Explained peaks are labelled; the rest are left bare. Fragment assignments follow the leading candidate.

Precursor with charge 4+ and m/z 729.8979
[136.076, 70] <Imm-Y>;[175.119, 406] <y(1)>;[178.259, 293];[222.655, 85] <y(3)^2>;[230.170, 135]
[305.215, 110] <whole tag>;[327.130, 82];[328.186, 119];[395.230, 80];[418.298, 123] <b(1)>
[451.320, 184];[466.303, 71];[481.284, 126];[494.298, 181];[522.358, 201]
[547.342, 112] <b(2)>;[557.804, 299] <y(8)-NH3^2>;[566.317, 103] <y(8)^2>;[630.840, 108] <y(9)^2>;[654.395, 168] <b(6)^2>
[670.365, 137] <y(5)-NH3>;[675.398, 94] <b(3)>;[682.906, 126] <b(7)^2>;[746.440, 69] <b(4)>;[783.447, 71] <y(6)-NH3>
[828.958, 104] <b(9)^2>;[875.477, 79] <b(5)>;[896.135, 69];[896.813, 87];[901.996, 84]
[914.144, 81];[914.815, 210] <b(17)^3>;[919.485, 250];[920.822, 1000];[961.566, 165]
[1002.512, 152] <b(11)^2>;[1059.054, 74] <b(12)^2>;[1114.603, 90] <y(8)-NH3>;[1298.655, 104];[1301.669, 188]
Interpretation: [TMTpro]-LEQAEK[TMTpro]GYEEW[Dioxidation]LLNEIRR - probable
PTMs: a TMTpro tag on the N-terminus, a TMTpro tag on K6 and dioxidation on W11 | Elemental formula: C117[13C]14H208N30[15N]4O40 | Monoisotopic mass: 2915.5638 Da | Error: -0.5 ppm | Explained intensity: 44% | Bond coverage: 13 of 17 | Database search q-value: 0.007 | Observed mass: 2915.562 Da | Order not shown by the fragments: Y8-E9, L13-E15, I16-R17

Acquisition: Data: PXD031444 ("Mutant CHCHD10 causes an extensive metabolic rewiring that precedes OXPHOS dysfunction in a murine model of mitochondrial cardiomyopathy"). Derived from Mus musculus. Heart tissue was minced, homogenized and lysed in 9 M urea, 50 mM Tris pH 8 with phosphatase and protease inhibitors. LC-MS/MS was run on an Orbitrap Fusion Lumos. Recorded for this sample: material: heart. Enzymatic digestion was performed using trypsin. Tandem mass spectra were obtained on Orbitrap Fusion Lumos by means of HCD fragmentation.